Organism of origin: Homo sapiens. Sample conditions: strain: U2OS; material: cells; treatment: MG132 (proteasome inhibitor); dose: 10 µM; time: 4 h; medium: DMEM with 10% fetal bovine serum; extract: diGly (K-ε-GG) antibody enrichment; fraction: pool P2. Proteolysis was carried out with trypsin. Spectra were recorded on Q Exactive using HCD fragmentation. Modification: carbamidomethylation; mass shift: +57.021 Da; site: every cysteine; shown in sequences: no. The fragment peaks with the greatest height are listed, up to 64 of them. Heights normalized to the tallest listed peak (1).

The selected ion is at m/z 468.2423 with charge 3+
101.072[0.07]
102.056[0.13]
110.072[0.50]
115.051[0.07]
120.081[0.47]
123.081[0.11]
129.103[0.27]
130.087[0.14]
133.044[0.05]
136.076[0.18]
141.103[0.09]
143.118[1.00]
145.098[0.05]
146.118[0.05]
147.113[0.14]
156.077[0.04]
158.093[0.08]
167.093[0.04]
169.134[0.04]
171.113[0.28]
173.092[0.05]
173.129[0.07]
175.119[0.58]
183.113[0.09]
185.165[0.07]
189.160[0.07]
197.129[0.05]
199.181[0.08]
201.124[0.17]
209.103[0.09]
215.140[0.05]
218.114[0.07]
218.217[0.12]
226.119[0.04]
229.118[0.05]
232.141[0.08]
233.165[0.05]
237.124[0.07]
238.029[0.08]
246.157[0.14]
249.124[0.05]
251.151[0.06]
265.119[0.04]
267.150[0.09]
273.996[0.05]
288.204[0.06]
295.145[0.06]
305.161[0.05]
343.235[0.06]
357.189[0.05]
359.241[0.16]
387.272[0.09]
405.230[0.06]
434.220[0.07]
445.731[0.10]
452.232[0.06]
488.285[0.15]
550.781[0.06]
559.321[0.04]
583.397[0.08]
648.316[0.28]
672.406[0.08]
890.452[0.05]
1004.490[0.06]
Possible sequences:
1) GLEVNK(+114.04)CEIAR - 0.99
Elemental formula: C57H99N19O20S | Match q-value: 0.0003 | Neutral mass: 1401.705 Da | Stretches of unproven order: G1-L2, E3-V4
Assigned peaks: 175.12: y(1)+; 246.16: y(2)+; 359.24: y(3)+; 488.29: y(4)+; 648.32: y(5)+; 890.45: y(6)+; 445.73: y(6)++; 1004.49: y(7)+; 171.11: b(2)+; 158.09: y(1)-NH3+; 143.12: a(2)+; 102.06: imm E; 133.04: imm C(cam)